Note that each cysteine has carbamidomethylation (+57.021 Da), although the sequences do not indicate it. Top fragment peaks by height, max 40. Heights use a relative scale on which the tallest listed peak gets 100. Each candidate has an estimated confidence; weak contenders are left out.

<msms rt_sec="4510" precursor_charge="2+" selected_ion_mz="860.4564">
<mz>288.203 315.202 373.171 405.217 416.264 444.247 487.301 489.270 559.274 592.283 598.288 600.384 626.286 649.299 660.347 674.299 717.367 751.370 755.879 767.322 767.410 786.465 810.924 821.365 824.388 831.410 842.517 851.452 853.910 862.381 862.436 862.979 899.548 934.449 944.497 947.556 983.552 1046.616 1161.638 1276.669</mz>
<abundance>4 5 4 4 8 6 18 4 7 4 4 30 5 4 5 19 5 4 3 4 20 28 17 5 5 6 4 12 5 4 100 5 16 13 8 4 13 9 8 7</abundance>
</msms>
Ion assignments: 288.203 is y2; 416.264 is y3; 487.301 is y4; 600.384 is y5; 786.465 is y6; 899.548 is y7; 1046.616 is y8; 1161.638 is y9; 1276.669 is y10; 767.410 is y12^2+; 810.924 is y13^2+; 315.202 is b3; 444.247 is b4; 559.274 is b5; 674.299 is b6; 821.365 is b7; 934.449 is b8; 851.452 is precursor-H2O^2+; 373.171 is internal-KED
Putative IDs:
#1 VSKEDDFLWLAQLR (very high)
Modifications: none; Chemical formula: C79H122N20O23; Monoisotopic mass: 1718.8992 Da; Bonds covered: 12 of 13; Neutral mass: 1718.898 Da

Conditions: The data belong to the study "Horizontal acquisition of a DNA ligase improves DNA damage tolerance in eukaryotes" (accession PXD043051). Taxonomy: Adineta vaga. Recorded for this sample: material: whole animal soluble protein extract. The proteins underwent trypsin digestion. The experiment used timsTOF Pro as its mass spectrometer.